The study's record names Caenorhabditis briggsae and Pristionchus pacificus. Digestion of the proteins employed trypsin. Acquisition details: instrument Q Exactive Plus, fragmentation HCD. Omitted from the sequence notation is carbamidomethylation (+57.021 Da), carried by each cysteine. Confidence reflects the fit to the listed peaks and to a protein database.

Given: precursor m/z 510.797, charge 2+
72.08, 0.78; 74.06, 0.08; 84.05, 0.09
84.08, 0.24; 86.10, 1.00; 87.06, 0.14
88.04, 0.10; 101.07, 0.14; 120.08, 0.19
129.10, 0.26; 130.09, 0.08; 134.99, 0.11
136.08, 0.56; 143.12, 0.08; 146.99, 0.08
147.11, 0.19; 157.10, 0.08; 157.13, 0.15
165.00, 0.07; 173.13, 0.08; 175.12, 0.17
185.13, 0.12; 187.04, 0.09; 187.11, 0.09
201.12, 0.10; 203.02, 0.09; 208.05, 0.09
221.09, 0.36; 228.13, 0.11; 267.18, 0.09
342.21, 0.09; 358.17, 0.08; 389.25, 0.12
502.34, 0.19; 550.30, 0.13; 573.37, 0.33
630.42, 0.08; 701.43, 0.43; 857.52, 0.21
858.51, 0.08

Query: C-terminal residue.
It is arginine (R).

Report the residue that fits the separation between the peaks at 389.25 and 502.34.
A residue mass of 113.08, that of leucine or isoleucine (L/I), matches the observed gap of 113.09.

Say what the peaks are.
175.12: y1 +R, 389.25: y3 +TI, 502.34: y4 +I, 573.37: y5 +A, 701.43: y6 +Q, 857.52: y8 +GV, 221.09: b2 +YG, 342.21: y6-H2O++, 129.10: int(GV-CO), 157.10: int(GV), 157.13: int(AI-CO), 185.13: int(AI), 228.13: int(VQ), 72.08: imm. V, 74.06: imm. T, 84.05: imm. Q-NH3, 86.10: imm. L/I, 101.07: imm. Q, 136.08: imm. Y

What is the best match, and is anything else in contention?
{"YGVQAITIR": "99%"}

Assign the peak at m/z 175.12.
The peak at m/z 175.12 belongs to y1, i.e. the last residue (R), charge 1+.

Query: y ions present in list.
y1, y3, y4, y5, y6 and y8.

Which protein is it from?
Uncharacterized protein (WBGene00305115, A0A8R1V3R6, Pristionchus pacificus), residues 291 to 299.

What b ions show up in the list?
b2.